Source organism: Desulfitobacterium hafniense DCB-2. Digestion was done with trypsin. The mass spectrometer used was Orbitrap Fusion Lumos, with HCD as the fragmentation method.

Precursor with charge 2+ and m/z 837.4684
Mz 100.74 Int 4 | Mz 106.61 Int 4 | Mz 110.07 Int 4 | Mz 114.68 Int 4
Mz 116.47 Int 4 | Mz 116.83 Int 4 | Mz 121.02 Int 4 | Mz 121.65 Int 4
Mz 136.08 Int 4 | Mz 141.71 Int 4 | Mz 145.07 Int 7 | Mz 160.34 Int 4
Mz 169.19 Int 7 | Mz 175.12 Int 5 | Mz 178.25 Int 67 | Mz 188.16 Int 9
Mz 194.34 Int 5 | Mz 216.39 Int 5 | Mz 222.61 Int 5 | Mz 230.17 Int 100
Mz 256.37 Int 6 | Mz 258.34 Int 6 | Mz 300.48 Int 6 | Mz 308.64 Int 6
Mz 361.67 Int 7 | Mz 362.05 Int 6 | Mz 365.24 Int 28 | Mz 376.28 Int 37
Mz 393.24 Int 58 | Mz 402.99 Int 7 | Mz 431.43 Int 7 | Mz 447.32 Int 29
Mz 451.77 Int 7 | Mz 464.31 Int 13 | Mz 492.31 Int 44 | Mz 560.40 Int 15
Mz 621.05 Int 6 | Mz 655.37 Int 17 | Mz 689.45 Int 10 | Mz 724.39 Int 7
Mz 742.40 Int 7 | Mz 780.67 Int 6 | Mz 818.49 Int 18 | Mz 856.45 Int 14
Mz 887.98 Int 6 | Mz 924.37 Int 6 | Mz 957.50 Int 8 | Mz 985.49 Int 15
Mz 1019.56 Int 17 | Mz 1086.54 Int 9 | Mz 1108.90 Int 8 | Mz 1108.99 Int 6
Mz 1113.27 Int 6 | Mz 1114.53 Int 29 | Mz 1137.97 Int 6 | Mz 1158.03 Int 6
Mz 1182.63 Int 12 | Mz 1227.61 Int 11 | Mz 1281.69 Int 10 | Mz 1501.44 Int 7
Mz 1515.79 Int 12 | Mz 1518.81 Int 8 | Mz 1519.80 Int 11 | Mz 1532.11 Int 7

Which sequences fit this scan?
{"(tmt)-YVYSNEELAK(tmt)": "very high"}

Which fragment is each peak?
{"tag ion": 230.17, "b1": 393.24, "b2": 492.31, "y1": 376.28, "y2": 447.32, "b7": 1114.53, "a1": 365.24, "y5": 818.49, "y7": 1019.56, "b3": 655.37, "y3": 560.40, "b6": 985.49, "b5": 856.45, "a2": 464.31, "y8": 1182.63, "b8": 1227.61, "y9": 1281.69, "y4": 689.45, "a7": 1086.54, "a6": 957.50, "b4-H2O": 724.39, "b4": 742.40, "immonium Y": 136.08}